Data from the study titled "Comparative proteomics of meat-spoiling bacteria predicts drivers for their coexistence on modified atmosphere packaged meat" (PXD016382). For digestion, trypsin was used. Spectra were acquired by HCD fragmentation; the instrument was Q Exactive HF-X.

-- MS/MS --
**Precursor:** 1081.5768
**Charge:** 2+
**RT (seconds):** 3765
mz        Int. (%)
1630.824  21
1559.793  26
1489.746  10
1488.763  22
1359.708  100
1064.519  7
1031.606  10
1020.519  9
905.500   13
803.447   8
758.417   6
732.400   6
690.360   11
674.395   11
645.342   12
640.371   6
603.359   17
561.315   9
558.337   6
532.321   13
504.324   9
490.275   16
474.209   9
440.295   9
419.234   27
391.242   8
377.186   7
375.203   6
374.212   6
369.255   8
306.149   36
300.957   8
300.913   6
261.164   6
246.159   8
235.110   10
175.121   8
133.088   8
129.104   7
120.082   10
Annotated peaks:
ion	m/z
y1	175.121
y2	246.159
y3	375.203
y6	645.342
y7	758.417
y8	905.500
y9	1020.519
y12	1359.708
y13	1488.763
y14	1559.793
y15	1630.824
b2	235.110
b3	306.149
b4	419.234
b5	532.321
b6	603.359
b7	674.395
b8	803.447
a4	391.242
a5	504.324
int FI	261.164
int ALLA	369.255
F immonium	120.082
Rank 1: AYALLAAEPEIDFIGNVEAR (confidence 0.99)
Modifications: none; Elemental formula: C98H152N24O31; Share of listed intensity explained: 74%; Bonds covered: 14 of 19; Neutral mass: 2161.139 Da; Order not shown by the fragments: A1-Y2, P9-I11, G15-V17